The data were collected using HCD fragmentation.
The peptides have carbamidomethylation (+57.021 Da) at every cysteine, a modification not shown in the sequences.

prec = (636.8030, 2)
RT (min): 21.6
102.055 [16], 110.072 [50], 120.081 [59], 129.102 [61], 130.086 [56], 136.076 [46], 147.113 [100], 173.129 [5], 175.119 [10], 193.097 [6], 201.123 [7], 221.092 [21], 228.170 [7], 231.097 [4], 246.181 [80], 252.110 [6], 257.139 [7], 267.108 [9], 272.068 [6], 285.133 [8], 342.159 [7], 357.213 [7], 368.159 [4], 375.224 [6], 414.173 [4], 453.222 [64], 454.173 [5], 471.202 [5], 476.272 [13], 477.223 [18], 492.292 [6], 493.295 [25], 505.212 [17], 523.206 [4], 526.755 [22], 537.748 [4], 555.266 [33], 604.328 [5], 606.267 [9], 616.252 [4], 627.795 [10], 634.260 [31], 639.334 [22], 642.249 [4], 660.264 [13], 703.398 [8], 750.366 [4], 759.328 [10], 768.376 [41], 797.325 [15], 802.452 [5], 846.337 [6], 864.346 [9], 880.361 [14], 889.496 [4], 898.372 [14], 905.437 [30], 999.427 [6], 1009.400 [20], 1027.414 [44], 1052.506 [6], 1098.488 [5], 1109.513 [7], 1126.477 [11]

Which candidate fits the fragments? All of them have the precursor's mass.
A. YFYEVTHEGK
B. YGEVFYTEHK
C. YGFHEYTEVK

C fits best. The counts of b and y ions that match are 4 for A, 8 for B and 18 for C.

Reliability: high
Identified fragments:
- 147.11: y1
- 246.18: y2
- 375.22: y3
- 476.27: y4
- 639.33: y5
- 768.38: y6
- 905.44: y7
- 453.22: y7++
- 1052.51: y8
- 526.76: y8++
- 555.27: y9++
- 221.09: b2
- 368.16: b3
- 634.26: b5
- 797.33: b6
- 898.37: b7
- 1027.41: b8
- 1126.48: b9
- 129.10: y1-H2O
- 130.09: y1-NH3
- 228.17: y2-H2O
- 357.21: y3-H2O
- 750.37: y6-H2O
- 616.25: b5-H2O
- 880.36: b7-H2O
- 1009.40: b8-H2O
- 193.10: a2
- 606.27: a5
- 1098.49: a9
- 627.80: parent-H2O++
- 231.10: internal-TE
- 257.14: internal-FH-CO
- 267.11: internal-HE
- 285.13: internal-FH
- 471.20: internal-GFHE
- 523.21: internal-EYTE
- 102.06: Imm-E
- 110.07: Imm-H
- 120.08: Imm-F
- 136.08: Imm-Y